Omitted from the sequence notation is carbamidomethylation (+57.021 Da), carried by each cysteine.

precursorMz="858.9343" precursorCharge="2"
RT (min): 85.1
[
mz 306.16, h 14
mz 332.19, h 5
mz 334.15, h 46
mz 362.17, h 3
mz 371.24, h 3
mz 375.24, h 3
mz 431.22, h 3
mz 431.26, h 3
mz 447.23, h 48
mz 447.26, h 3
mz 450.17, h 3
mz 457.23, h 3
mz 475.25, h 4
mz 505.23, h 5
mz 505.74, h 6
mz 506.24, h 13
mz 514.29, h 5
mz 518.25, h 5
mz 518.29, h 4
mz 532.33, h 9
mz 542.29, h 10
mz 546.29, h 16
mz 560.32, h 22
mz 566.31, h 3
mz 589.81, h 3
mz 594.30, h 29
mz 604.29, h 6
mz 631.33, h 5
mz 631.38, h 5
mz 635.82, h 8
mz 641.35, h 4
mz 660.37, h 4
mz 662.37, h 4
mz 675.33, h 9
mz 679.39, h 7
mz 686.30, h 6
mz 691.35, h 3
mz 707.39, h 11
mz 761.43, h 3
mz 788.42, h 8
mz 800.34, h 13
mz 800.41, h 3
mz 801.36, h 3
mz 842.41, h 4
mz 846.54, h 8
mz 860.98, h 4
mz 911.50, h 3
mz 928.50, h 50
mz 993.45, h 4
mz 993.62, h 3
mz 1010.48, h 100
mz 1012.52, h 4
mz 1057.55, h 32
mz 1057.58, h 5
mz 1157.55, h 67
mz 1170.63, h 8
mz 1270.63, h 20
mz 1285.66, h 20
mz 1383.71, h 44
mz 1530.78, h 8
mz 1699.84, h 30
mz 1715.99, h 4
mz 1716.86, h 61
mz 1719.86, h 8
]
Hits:
1) WFLIFPINHVDCR (very high, 99%)
Monoisotopic mass: 1715.8606 Da
Intensity explained: 57%
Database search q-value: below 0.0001
Residues whose order the peaks leave open: P6-I7, H9-V10, D11-R13
Marked peaks: 306.16 is a2; 334.15 is b2; 447.23 is b3; 450.17 is y3; 505.74 is y8^2; 532.33 is a4; 560.32 is b4; 635.82 is y10^2; 686.30 is y5; 707.39 is b5; 800.34 is y6; 993.45 is y8-NH3; 1010.48 is y8; 1157.55 is y9; 1270.63 is y10; 1383.71 is y11; 1530.78 is y12; 1716.86 is p
Likely also present: AIFVDLEPTVIDEVR/2 at m/z 858.46, with 332.19 is b3; 431.26 is b4; 518.25 is y4; 546.29 is b5; 631.33 is y5; 788.42 is b7; 928.50 is y8; 1057.55 is y9; 1170.63 is y10; 1285.66 is y11

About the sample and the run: Digested with trypsin. Acquisition was done on timsTOF Pro.